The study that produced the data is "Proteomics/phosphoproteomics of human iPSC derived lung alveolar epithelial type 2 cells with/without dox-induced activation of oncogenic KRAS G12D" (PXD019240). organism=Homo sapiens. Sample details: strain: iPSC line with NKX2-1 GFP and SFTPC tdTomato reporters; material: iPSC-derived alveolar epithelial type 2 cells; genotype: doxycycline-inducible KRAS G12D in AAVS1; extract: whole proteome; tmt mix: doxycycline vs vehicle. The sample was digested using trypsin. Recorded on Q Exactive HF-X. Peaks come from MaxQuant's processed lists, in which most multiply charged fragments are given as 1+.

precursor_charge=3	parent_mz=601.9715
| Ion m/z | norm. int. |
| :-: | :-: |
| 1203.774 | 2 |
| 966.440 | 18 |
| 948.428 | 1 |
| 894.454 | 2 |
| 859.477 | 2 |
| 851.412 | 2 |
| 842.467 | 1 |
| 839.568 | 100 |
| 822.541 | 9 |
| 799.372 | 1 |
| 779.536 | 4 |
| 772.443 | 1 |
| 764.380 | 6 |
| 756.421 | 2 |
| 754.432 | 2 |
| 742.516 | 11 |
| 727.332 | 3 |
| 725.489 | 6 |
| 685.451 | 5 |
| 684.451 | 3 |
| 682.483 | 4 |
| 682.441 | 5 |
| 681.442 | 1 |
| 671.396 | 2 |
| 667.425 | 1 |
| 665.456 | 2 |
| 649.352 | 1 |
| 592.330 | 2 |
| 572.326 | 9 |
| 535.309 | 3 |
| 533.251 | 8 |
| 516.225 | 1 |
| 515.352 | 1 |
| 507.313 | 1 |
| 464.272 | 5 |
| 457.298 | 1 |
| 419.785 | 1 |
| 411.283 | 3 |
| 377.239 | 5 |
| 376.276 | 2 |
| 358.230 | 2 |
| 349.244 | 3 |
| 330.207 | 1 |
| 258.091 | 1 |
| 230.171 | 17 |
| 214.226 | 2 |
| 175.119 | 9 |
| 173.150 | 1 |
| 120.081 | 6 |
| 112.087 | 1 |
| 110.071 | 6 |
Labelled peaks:
175.119 y1 +R
533.251 y4 +PC[Carbamidomethyl]T
727.332 y6 +GH
358.230 b1 +[TMT6plex]-Q
457.298 b2 +V
572.326 b3 +D
671.396 b4 +V
772.443 b5 +T
859.477 b6 +S
516.225 y4-NH3
754.432 b5-H2O
110.071 imm(H)
112.087 imm(R-NH3)
120.081 imm(F)
230.171 whole tag
Rank 1: [TMT6plex]-QVDVTSFAGHPC[Carbamidomethyl]TR
Est. probability: 0.99
Modifications: a TMT 6/10/11-plex tag on the N-terminus and carbamidomethylation on C12
Chemical formula: C74[13C]4H123N22[15N]O24S
Monoisotopic mass: 1802.8937 Da
Precursor mass error: -0.5 ppm
Bonds covered: 9 of 13
Protein match: Agrin (AGRN, O00468)
Protein's organism: Homo sapiens